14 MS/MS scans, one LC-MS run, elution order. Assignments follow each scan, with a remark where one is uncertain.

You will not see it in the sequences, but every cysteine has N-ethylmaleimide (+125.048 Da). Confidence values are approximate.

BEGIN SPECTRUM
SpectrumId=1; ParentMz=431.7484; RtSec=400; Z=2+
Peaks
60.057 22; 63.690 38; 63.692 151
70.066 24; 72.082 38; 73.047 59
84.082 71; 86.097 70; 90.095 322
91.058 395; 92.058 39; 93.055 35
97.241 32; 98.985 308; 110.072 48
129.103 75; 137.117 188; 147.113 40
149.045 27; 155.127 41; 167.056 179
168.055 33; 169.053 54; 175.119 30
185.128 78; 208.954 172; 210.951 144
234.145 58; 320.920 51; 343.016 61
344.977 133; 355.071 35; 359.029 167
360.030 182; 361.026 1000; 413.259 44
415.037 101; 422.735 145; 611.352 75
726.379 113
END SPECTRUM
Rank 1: K(+8.01)DNNVVR(+10.01) (confidence 55%) or something else (confidence 45%)
Peak annotations:
185.13 → y1 +R(+10.01)
611.35 → y5
726.38 → y6 +D
422.74 → parent-H2O++
72.08 → imm. V

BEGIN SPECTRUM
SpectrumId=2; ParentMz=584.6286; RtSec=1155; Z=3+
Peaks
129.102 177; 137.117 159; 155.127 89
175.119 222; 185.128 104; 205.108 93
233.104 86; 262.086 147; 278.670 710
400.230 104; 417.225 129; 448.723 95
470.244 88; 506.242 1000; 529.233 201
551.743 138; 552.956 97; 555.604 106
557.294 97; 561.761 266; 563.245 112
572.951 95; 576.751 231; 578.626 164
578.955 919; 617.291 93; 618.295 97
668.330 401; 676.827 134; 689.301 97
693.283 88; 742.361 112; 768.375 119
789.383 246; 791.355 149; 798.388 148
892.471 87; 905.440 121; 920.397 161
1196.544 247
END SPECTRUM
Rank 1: PYRGPGGGPGAGGDRPQR (confidence 90%)
Peak annotations:
175.12 → y1 +R
400.23 → y3 +PQ
278.67 → y4++ +R
668.33 → y15++
417.23 → b3 +PYR
742.36 → b8
448.72 → b10++ +PG
1196.54 → b14
676.83 → b15++ +R
789.38 → b17++ +PQ
768.38 → y7-NH3
578.63 → parent-H2O+++
578.96 → parent-NH3+++

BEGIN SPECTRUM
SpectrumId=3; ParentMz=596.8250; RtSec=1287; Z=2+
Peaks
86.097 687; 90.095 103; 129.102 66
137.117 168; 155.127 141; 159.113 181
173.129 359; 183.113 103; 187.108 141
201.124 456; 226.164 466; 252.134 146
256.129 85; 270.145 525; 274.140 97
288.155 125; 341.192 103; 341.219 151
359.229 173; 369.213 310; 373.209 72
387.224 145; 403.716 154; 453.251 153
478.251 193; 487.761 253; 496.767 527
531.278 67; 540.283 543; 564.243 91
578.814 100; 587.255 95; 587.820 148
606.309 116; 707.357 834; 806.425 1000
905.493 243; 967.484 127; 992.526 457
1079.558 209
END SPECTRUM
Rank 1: LSSVVTQHDAK(+8.01) (confidence 99%)
Peak annotations:
155.13 → y1 +K(+8.01)
226.16 → y2 +A
341.19 → y3 +D
478.25 → y4 +H
606.31 → y5 +Q
707.36 → y6 +T
806.43 → y7 +V
403.72 → y7++
905.49 → y8 +V
453.25 → y8++
992.53 → y9 +S
496.77 → y9++
1079.56 → y10 +S
540.28 → y10++
201.12 → b2 +LS
288.16 → b3 +S
387.22 → b4 +V
967.48 → b9
137.12 → y1-H2O
487.76 → y9-H2O++
531.28 → y10-H2O++
183.11 → b2-H2O
270.15 → b3-H2O
369.21 → b4-H2O
173.13 → a2
359.23 → a4
587.82 → parent-H2O++
159.11 → int SV-CO
187.11 → int SV
256.13 → int SSV-H2O
274.14 → int SSV
373.21 → int SSVV
86.10 → imm. L/I

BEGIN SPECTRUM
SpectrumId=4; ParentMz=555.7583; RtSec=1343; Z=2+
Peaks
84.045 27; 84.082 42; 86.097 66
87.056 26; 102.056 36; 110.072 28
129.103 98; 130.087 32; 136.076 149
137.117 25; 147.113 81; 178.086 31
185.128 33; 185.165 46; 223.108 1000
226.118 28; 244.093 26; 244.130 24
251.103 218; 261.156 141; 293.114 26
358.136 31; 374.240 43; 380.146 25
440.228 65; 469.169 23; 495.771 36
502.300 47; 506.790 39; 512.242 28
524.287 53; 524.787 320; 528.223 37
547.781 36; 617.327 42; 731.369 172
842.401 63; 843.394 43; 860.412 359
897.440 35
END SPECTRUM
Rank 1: SYQ(+0.98)NDQINK (confidence 99%)
Peak annotations:
147.11 → y1 +K
261.16 → y2 +N
374.24 → y3 +I
502.30 → y4 +Q
617.33 → y5 +D
731.37 → y6 +N
860.41 → y7 +Q(+0.98)
512.24 → y8++ +Y
251.10 → b2 +SY
380.15 → b3 +Q(+0.98)
129.10 → y1-H2O
130.09 → y1-NH3
244.13 → y2-NH3
842.40 → y7-H2O
223.11 → a2
244.09 → int Q(+0.98)N
293.11 → int YQ(+0.98)
358.14 → int NDQ
84.05 → imm. Q-NH3
84.08 → imm. K-NH3
86.10 → imm. L/I
87.06 → imm. N
136.08 → imm. Y

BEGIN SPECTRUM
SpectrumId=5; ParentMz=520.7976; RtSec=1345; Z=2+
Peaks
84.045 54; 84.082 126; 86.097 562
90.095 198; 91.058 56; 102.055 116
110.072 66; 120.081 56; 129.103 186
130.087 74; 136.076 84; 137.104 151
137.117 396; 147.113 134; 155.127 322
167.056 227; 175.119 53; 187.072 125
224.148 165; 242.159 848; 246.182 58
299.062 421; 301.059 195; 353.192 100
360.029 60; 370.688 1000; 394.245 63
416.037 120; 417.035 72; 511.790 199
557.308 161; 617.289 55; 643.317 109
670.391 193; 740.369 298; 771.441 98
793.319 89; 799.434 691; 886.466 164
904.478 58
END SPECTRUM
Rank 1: R(+10.01)VQYLESK(+8.01) (confidence 99%)
Peak annotations:
155.13 → y1 +K(+8.01)
242.16 → y2 +S
394.25 → b3 +R(+10.01)VQ
557.31 → b4 +Y
670.39 → b5 +L
799.43 → b6 +E
886.47 → b7 +S
137.12 → y1-H2O
224.15 → y2-H2O
353.19 → y3-H2O
771.44 → a6
511.79 → parent-H2O++
84.05 → imm. E-H2O
86.10 → imm. L/I
102.06 → imm. E
136.08 → imm. Y

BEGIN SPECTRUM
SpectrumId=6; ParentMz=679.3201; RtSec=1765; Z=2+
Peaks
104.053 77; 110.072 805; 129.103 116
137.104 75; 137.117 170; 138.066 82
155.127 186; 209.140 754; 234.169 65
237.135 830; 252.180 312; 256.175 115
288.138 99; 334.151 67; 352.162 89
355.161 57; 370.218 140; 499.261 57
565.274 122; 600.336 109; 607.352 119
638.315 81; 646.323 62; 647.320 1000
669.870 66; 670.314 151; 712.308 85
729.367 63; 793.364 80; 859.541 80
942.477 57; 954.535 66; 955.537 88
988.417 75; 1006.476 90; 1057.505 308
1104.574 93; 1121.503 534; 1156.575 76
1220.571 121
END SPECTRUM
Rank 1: HVDNVM(+15.99)FENTK(+8.01) (confidence 99%)
Peak annotations:
155.13 → y1 +K(+8.01)
256.18 → y2 +T
370.22 → y3 +N
499.26 → y4 +E
646.32 → y5 +F
793.36 → y6 +M(+15.99)
1006.48 → y8 +NV
1121.50 → y9 +D
1220.57 → y10 +V
237.14 → b2 +HV
352.16 → b3 +D
565.27 → b5 +NV
712.31 → b6 +M(+15.99)
988.42 → b8 +FE
137.12 → y1-H2O
729.37 → y6-CH4SO
942.48 → y8-CH4SO
1057.51 → y9-CH4SO
1156.58 → y10-CH4SO
334.15 → b3-H2O
209.14 → a2
647.32 → parent-CH4SO++
670.31 → parent-H2O++
104.05 → imm. M
110.07 → imm. H

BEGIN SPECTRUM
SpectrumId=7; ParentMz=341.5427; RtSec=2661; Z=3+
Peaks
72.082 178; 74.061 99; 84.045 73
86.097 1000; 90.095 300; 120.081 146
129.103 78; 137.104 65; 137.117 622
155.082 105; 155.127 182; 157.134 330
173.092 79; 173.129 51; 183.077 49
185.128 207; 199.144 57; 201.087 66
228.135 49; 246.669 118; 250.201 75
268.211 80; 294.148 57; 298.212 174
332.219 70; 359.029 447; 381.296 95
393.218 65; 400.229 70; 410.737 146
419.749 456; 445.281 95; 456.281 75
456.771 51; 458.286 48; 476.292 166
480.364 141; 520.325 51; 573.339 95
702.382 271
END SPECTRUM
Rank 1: ALK(+8.01)EQFLR(+10.01) (confidence 99%)
Peak annotations:
298.21 → y2 +LR(+10.01)
445.28 → y3 +F
573.34 → y4 +Q
702.38 → y5 +E
476.29 → y7++ +LK(+8.01)
185.13 → b2 +AL
419.75 → b7++
157.13 → a2
250.20 → int LK(+8.01)
84.05 → imm. E-H2O
86.10 → imm. L/I
120.08 → imm. F

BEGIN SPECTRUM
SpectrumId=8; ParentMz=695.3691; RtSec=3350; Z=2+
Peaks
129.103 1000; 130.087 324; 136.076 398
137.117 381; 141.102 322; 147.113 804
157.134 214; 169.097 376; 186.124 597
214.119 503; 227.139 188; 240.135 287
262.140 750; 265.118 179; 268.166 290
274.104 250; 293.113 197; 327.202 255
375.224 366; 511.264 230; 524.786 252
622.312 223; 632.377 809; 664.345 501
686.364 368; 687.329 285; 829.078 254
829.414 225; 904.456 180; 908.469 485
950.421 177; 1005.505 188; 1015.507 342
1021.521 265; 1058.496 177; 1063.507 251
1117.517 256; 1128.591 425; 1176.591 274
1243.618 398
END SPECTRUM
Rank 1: (+26.02)-ISDSDRTTILDK (confidence 35%) or something else (confidence 65%)
Peak annotations:
147.11 → y1 +K
262.14 → y2 +D
375.22 → y3 +L
524.79 → y9++
227.14 → b2 +(+26.02)-IS
1015.51 → b9
1128.59 → b10 +L
1243.62 → b11 +D
622.31 → b11++
129.10 → y1-H2O
130.09 → y1-NH3
686.36 → parent-H2O++

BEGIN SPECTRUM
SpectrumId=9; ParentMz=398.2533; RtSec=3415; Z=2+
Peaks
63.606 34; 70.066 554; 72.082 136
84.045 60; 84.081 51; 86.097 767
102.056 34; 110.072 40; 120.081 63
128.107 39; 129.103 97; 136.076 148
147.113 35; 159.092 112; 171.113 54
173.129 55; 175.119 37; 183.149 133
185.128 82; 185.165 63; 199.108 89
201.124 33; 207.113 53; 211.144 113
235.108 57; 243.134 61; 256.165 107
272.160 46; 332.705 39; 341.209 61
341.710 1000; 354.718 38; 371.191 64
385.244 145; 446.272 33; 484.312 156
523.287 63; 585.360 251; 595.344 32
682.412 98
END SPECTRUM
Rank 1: LPTVLSR(+10.01) (confidence 99%)
Peak annotations:
185.13 → y1 +R(+10.01)
272.16 → y2 +S
385.24 → y3 +L
484.31 → y4 +V
585.36 → y5 +T
682.41 → y6 +P
341.71 → y6++
211.14 → b2 +LP
332.71 → y6-H2O++
183.15 → a2
171.11 → int PT-CO
173.13 → int TV-CO
199.11 → int PT
201.12 → int TV
70.07 → imm. P
72.08 → imm. V
86.10 → imm. L/I

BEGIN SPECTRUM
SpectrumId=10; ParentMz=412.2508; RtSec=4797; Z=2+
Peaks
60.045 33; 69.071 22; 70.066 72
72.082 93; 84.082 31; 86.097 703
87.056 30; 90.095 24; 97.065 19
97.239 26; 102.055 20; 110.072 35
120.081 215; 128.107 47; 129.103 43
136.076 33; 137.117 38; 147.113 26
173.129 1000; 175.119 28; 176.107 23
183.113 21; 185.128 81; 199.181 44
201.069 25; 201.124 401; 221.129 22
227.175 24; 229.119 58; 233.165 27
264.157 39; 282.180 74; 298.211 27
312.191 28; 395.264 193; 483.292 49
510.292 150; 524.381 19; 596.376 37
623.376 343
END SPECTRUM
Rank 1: SLLDLPR(+10.01) (confidence 90%) or SILDIPR(+10.01) (confidence 5%)
Peak annotations (top candidate):
185.13 → y1 +R(+10.01)
282.18 → y2 +P
395.26 → y3 +L
510.29 → y4 +D
623.38 → y5 +L
312.19 → y5++
201.12 → b2 +SL
183.11 → b2-H2O
60.05 → a1
173.13 → a2
199.18 → int LL-CO
227.18 → int LL
229.12 → int LD
70.07 → imm. P
86.10 → imm. L/I

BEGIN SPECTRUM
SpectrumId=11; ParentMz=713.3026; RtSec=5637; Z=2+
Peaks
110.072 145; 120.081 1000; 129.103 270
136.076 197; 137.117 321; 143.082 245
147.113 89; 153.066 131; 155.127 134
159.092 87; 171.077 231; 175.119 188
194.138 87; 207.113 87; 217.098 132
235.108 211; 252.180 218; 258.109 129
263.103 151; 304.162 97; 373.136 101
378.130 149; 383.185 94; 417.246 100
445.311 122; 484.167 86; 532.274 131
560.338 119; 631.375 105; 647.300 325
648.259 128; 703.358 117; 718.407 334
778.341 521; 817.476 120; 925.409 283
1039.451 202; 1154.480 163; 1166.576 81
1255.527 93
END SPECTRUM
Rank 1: (+42.01)-GATDNFMDDIER (confidence 85%) or something else (confidence 15%)
Peak annotations:
175.12 → y1 +R
304.16 → y2 +E
417.25 → y3 +I
532.27 → y4 +D
647.30 → y5 +D
778.34 → y6 +M
925.41 → y7 +F
1039.45 → y8 +N
1154.48 → y9 +D
1255.53 → y10 +T
171.08 → b2 +(+42.01)-GA
648.26 → b6
153.07 → b2-H2O
484.17 → b5-NH3
143.08 → a2
120.08 → imm. F

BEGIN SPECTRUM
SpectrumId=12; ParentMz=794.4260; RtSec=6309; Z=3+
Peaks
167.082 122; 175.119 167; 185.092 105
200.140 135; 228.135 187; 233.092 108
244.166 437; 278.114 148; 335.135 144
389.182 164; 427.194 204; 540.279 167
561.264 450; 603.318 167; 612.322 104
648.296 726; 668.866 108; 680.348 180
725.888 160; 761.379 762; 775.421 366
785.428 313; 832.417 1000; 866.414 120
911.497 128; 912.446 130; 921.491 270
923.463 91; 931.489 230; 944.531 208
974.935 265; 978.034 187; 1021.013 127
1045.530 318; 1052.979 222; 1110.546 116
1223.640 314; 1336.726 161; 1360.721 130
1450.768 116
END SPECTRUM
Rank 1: (+42.01)-AANQLTDRPTIINVAISPSSDR (confidence 65%) or something else (confidence 35%)
Peak annotations:
175.12 → y1 +R
561.26 → y5
648.30 → y6 +S
761.38 → y7 +I
832.42 → y8 +A
931.49 → y9 +V
1045.53 → y10 +N
921.49 → y17++
978.03 → y18++ +L
185.09 → b2 +(+42.01)-AA
427.19 → b4 +NQ
540.28 → b5 +L
1110.55 → b10
1223.64 → b11 +I
612.32 → b11++
1336.73 → b12 +I
668.87 → b12++
1450.77 → b13 +N
725.89 → b13++
775.42 → b14++ +V
167.08 → b2-H2O
603.32 → b11-H2O++
200.14 → int IN-CO
228.14 → int IN

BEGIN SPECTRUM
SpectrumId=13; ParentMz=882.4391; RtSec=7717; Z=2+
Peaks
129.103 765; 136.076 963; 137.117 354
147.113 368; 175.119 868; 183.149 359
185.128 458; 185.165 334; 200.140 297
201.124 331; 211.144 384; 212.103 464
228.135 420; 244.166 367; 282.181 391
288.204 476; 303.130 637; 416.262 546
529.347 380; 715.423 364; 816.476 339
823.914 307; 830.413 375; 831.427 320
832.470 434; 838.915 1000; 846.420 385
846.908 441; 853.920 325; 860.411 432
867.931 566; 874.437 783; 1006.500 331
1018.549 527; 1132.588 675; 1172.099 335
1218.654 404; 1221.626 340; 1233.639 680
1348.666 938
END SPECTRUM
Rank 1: STNLDTNW(+15.99)TWLQLR (confidence 70%) or something else (confidence 30%)
Peak annotations:
175.12 → y1 +R
288.20 → y2 +L
416.26 → y3 +Q
529.35 → y4 +L
715.42 → y5 +W
816.48 → y6 +T
1018.55 → y7 +W(+15.99)
1132.59 → y8 +N
1233.64 → y9 +T
1348.67 → y10 +D
303.13 → b3 +STN
830.41 → y13-NH3++
200.14 → int NL-CO
228.14 → int NL

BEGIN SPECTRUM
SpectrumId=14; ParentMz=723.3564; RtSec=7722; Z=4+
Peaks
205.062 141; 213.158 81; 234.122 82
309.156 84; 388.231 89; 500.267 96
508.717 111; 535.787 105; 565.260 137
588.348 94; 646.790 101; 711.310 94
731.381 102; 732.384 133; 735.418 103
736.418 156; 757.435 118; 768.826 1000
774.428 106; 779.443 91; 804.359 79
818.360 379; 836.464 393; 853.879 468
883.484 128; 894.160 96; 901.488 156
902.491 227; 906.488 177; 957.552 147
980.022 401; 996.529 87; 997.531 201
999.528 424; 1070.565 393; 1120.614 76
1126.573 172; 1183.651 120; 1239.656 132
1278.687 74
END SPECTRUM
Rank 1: HDVIHACDIYEDVAIAYGYNNIKK selected as M+1 (confidence 90%)
Peak annotations:
779.44 → y6
836.46 → y7 +G
999.53 → y8 +Y
500.27 → y8++
1070.57 → y9 +A
535.79 → y9++
1183.65 → y10 +I
508.72 → b8++
565.26 → b9++ +I
646.79 → b10++ +Y
711.31 → b11++ +E
768.83 → b12++ +D
818.36 → b13++ +V
853.88 → b14++ +A
213.16 → int VI

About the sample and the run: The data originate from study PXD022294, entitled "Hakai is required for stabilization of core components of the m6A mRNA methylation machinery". Sample organism: Drosophila melanogaster. Experimental condition: strain: S2R+; material: cells; silac mix: Hakai knockdown (heavy) vs lacZ control knockdown (light), forward. Peptides were produced with trypsin as the protease. Mass spectrometer: Q Exactive Plus. Fragmentation method: HCD.